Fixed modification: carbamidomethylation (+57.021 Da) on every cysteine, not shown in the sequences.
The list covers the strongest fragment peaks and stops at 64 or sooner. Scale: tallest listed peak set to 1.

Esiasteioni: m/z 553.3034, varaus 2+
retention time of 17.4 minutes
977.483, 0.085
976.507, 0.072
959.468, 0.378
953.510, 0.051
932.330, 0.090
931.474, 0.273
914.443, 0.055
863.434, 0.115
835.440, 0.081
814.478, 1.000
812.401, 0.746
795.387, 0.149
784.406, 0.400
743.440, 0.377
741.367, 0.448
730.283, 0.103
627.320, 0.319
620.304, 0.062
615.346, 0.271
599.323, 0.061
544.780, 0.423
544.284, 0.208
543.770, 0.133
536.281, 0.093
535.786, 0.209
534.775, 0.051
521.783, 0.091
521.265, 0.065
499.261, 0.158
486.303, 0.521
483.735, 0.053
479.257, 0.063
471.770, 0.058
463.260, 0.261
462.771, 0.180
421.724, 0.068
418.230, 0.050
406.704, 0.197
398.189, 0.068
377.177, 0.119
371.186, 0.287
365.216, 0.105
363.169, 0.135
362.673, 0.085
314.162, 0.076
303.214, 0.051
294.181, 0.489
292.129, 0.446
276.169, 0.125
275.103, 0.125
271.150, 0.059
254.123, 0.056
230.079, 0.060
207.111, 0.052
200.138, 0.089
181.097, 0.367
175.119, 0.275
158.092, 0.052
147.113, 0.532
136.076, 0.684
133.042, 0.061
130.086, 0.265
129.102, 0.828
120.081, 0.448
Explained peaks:
mz,ion
175.119,y1
276.169,y2
486.303,y4
615.346,y5
743.440,y6
814.478,y7
471.770,y8 2+
292.129,b2
363.169,b3
620.304,b5
158.092,y1-NH3
462.771,y8-H2O 2+
463.260,y8-NH3 2+
275.103,b2-NH3
136.076,Y immonium
Sequence: YQAKEPLTR
Match probability: 99%
Alternatives: none found
Mass error: -0.5 ppm
Measured neutral mass: 1104.592 Da
Stretches of unproven order: P6-L7

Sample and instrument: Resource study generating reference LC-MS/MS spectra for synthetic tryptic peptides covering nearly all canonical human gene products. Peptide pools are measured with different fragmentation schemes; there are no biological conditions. Acquired with HCD fragmentation. Material: synthetic peptides.